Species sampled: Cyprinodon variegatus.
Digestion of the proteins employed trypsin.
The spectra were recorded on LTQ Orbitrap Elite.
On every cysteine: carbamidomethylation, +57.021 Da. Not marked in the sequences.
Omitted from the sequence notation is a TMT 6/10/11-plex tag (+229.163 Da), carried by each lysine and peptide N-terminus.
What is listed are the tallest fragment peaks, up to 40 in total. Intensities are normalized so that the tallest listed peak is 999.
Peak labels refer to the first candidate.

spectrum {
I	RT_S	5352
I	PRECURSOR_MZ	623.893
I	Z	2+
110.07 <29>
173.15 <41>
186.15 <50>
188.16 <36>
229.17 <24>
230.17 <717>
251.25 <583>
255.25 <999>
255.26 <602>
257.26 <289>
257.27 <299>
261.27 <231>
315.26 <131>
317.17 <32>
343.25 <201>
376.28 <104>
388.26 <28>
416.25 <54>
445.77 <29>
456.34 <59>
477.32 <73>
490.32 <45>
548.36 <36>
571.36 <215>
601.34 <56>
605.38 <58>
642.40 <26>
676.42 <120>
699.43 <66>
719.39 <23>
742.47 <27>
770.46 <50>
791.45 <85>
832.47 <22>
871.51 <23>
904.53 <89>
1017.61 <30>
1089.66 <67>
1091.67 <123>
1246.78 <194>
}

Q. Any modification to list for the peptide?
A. No.

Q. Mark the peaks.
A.
| m/z | ion |
|---|---|
| 376.28 | y1+ |
| 477.32 | y2+ |
| 548.36 | y3+ |
| 605.38 | y4+ |
| 676.42 | y5+ |
| 791.45 | y6+ |
| 904.53 | y7+ |
| 343.25 | b1+ |
| 456.34 | b2+ |
| 571.36 | b3+ |
| 642.40 | b4+ |
| 699.43 | b5+ |
| 770.46 | b6+ |
| 871.51 | b7+ |
| 315.26 | a1+ |
| 742.47 | a6+ |
| 1246.78 | parent+ |
| 230.17 | whole tag |

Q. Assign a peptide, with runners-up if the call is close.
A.
1. LIDAGATK	near certain

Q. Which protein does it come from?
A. ribose-phosphate diphosphokinase (A0A3Q2EJA5), residues 143 to 150.

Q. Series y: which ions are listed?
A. y1, y2, y3, y4, y5, y6 and y7.

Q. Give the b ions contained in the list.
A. b1, b2, b3, b4, b5, b6 and b7.